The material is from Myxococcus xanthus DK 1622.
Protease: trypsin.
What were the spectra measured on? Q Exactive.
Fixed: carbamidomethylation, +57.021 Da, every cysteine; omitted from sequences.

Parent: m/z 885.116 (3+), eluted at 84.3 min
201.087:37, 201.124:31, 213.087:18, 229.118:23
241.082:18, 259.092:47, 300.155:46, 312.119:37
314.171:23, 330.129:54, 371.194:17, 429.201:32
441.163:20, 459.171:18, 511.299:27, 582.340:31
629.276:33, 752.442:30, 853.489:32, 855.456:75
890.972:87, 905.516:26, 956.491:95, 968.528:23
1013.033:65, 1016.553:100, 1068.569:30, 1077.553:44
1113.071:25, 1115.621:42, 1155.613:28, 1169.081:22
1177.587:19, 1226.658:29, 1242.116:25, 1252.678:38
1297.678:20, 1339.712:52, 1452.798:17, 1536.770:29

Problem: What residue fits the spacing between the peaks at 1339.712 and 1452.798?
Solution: The interval measures 113.086 and matches leucine or isoleucine (L/I), residue mass 113.084.

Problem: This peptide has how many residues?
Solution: Number of residues: 26.

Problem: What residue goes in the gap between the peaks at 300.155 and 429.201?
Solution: Delta = 129.046; match: glutamate (E) (residue mass 129.043).

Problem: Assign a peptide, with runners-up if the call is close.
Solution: AVEEAELMAGAEISHVYTGIAGGHIK
Assignment confidence: secure, 99%

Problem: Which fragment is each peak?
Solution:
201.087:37 [int. EA], 201.124:31 [int. IS], 213.087:18 [?], 229.118:23 [int. VE]
241.082:18 [int. EE-H2O], 259.092:47 [int. EE], 300.155:46 [b(3)], 312.119:37 [int. EEA-H2O]
314.171:23 [int. AEL], 330.129:54 [int. EEA], 371.194:17 [int. GAEI], 429.201:32 [b(4)]
441.163:20 [?], 459.171:18 [int. EEAE], 511.299:27 [y(5)], 582.340:31 [y(6)]
629.276:33 [b(6)], 752.442:30 [y(8)], 853.489:32 [y(9)], 855.456:75 [y(17)^2]
890.972:87 [y(18)^2], 905.516:26 [?], 956.491:95 [y(19)^2], 968.528:23 [?]
1013.033:65 [y(20)^2], 1016.553:100 [y(10)], 1068.569:30 [?], 1077.553:44 [y(21)^2]
1113.071:25 [y(22)^2], 1115.621:42 [y(11)], 1155.613:28 [?], 1169.081:22 [y(23)-NH3^2]
1177.587:19 [y(23)^2], 1226.658:29 [?], 1242.116:25 [y(24)^2], 1252.678:38 [y(12)]
1297.678:20 [?], 1339.712:52 [y(13)], 1452.798:17 [y(14)], 1536.770:29 [?]

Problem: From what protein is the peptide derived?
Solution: Cell division protein FtsA (ftsA, Q1D0T5), residues 63 to 88.